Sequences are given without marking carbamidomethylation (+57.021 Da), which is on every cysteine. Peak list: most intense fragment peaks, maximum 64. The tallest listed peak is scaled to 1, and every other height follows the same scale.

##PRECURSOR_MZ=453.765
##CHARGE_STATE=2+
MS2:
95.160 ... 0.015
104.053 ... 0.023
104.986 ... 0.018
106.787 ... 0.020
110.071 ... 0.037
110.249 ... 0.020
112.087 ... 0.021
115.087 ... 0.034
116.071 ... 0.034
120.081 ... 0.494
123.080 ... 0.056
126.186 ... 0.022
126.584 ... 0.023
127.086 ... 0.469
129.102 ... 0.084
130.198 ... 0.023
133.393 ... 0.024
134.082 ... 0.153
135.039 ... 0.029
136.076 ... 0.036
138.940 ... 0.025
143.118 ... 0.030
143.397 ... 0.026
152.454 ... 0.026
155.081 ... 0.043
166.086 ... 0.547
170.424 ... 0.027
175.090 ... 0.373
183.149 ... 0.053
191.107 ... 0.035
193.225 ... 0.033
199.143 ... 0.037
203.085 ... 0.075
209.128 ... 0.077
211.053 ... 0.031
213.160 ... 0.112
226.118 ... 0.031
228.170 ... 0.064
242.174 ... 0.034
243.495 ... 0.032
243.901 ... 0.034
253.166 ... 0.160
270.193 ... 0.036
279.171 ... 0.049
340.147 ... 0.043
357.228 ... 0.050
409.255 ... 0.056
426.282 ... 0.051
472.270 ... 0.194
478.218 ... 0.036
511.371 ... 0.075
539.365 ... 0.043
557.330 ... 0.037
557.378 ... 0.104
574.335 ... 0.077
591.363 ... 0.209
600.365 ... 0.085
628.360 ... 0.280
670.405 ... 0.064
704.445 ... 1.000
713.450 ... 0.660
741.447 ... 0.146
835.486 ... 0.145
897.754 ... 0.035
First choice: AMIRVGLF
Reliability: very strong, 99%
Also possible: none in contention
Modifications: none | Elemental formula: C42H71N11O9S | Intensity explained: 64% | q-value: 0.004 | Species: Caenorhabditis elegans | Measured neutral mass: 905.515 Da
Marked peaks:
104.053: imm. M
112.087: imm. R-NH3
120.081: imm. F
166.086: y1
175.090: a2
203.085: b2
270.193: internal IR
279.171: y2
426.282: internal IRVG
472.270: b4
574.335: y5-NH3
591.363: y5
600.365: a6
628.360: b6
704.445: y6
713.450: a7
741.447: b7
835.486: y7

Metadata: This one is from Caenorhabditis elegans. Digestion protease: chymotrypsin.